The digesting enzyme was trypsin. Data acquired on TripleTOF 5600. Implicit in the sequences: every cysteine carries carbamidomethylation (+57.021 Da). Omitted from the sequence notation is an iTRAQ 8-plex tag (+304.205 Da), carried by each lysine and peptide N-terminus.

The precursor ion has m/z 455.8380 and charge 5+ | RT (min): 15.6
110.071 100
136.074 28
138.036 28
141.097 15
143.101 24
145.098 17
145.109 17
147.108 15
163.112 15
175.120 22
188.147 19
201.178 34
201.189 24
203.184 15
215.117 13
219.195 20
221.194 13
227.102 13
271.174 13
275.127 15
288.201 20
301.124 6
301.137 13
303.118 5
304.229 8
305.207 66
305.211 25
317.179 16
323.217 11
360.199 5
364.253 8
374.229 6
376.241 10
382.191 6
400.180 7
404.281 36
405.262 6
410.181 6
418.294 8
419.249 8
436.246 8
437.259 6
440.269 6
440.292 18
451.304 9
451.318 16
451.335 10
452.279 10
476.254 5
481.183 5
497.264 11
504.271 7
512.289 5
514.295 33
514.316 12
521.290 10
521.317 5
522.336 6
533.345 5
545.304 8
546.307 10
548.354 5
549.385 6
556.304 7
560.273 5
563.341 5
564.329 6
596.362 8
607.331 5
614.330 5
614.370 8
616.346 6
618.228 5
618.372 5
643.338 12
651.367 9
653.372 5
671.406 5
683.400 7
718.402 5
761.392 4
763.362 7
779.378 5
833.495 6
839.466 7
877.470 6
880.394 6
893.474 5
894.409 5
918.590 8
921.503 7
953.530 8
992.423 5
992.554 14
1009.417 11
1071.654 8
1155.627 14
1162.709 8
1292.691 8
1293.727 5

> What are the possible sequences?
VVDMPHHYVEIHPEIR [0.99]

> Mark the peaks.
110.071 H immonium | 136.074 Y immonium | 175.120 y1 | 271.174 y2-17 | 288.201 y2 | 305.211 cleaved tag | 317.179 y5-18^2 | 404.281 b1 | 481.183 internal DMPH | 497.264 y4-17 | 514.295 y4 | 618.372 b3 | 651.367 y5 | 893.474 y7 | 992.554 y8 | 1155.627 y9 | 1292.691 y10

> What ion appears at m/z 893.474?
m/z 893.474 is identified as y7, representing the last 7 residues (EIHPEIR), charge 1+.

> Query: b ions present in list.
b1 and b3.

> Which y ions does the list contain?
y1, y2, y4, y5, y7, y8, y9 and y10.